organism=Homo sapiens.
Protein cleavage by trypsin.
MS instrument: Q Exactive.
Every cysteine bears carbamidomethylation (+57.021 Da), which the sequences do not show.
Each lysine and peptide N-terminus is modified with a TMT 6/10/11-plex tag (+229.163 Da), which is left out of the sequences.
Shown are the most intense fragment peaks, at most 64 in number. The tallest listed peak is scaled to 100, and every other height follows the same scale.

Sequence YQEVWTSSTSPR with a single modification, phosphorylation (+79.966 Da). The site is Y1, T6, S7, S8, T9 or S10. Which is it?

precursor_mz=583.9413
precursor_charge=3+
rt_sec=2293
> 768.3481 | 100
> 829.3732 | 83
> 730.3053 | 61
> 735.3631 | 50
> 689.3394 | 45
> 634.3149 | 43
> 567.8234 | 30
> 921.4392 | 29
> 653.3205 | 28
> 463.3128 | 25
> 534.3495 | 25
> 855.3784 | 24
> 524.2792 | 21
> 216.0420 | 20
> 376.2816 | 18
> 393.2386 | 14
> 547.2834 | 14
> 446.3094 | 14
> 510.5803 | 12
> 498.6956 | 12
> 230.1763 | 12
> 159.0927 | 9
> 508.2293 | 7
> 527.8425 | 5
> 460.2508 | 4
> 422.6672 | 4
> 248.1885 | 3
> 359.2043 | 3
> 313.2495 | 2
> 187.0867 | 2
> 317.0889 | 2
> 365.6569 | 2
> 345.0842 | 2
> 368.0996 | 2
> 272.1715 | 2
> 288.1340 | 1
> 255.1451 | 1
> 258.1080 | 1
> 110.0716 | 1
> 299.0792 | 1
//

Compatible with b3 at 730.3053, y7 at 735.3631 and b4 at 829.3732: Y1. Not compatible: T6. The signal assigned to b3 at 730.3053, y7 at 735.3631 and b4 at 829.3732 is compatible with Y1 and not with S7. The ion evidence from b3 at 730.3053, y7 at 735.3631 and b4 at 829.3732 matches a modified Y1 and not a modification on S8. With the modification at Y1, the peptide reads Y[Phospho]QEVWTSSTSPR.

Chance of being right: 0.99
Explained peaks:
272.1715: y2
359.2043: y3
460.2508: y4
547.2834: y5
634.3149: y6
735.3631: y7
921.4392: y8
730.3053: b3
829.3732: b4
255.1451: y2-17
258.1080: internal-QE
288.1340: internal-WT
159.0927: immonium W
216.0420: immonium Y(ph)